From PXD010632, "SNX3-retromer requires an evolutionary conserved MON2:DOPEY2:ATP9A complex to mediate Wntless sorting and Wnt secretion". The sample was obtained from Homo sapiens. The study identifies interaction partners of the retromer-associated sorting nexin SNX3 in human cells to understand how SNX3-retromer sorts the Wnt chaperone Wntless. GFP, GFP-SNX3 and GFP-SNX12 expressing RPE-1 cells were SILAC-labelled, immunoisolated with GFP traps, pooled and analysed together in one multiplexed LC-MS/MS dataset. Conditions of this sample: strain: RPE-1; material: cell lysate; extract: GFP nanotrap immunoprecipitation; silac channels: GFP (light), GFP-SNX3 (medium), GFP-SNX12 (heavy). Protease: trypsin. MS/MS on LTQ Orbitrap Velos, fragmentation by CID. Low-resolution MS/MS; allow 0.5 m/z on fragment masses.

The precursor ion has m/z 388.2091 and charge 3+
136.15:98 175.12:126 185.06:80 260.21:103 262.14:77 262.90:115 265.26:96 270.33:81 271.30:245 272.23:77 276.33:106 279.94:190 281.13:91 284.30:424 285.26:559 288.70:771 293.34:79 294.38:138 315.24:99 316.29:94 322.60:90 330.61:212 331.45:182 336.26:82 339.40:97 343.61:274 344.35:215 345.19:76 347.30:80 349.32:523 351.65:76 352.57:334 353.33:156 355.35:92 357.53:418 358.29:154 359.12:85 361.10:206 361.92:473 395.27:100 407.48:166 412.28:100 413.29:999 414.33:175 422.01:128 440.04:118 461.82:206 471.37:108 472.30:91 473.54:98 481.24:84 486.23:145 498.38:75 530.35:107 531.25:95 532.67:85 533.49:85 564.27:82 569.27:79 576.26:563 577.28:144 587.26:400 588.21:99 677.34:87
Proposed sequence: AR[+10.0083]FTTYEVR[+10.0083] (prob. 95%)
Modifications: a heavy SILAC label on R2 and a heavy SILAC label on R9
Theoretical neutral mass: 1161.6045 Da
Mass error: +0.8 ppm
Share of listed intensity explained: 41%
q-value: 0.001
Protein's organism: Homo sapiens
Fragment annotation: 185.06 [y1]; 284.30 [y2]; 413.29 [y3]; 576.26 [y4]; 288.70 [y4²⁺]; 677.34 [y5]; 339.40 [y5²⁺]; 486.23 [b4]; 587.26 [b5]; 294.38 [b5²⁺]; 569.27 [b5-H2O]; 285.26 [b5-H2O²⁺]; 136.15 [Imm-Y]; 414.33 [y3 M+1]; 577.28 [y4 M+1]; 588.21 [b5 M+1]